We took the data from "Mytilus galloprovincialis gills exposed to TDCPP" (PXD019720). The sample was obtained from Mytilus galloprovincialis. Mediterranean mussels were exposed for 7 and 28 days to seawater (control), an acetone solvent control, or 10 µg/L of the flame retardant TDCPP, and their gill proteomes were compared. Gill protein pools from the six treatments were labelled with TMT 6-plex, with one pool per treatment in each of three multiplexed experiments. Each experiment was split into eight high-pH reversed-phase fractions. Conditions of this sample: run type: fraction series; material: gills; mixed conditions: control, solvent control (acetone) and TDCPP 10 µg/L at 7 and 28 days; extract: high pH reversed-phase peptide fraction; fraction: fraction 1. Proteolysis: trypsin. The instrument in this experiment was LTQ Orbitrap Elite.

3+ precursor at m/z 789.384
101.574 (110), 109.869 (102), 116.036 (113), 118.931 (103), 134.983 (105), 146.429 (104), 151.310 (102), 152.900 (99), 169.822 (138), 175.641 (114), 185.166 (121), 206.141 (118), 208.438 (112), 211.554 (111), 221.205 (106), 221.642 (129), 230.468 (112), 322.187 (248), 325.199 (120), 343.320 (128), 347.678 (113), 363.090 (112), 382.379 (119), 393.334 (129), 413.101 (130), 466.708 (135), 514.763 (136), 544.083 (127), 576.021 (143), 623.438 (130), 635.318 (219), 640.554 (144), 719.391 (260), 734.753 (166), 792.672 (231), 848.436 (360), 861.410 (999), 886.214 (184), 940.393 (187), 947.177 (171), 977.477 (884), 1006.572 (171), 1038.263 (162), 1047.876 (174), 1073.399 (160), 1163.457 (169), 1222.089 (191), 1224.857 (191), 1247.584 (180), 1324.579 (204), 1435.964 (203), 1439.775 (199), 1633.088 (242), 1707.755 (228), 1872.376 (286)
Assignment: (+229.16)-EVFNEELEASQPEPTDFR
How sure: fairly high
Mods: a TMT 6/10/11-plex tag on the N-terminus
Chemical formula: C101[13C]4H157N24[15N]O37
Calculated monoisotopic mass: 2365.1277 Da
Intensity explained: 29%
Taxon: Mytilus galloprovincialis
Precursor neutral mass: 2365.130 Da
Residues whose order the peaks leave open: E1-N4, L7-Q11, P12-E13, P14-D16, F17-R18
What each peak is: 322.187 is y2, 635.318 is y5, 719.391 is b4, 848.436 is b5, 861.410 is y7, 977.477 is b6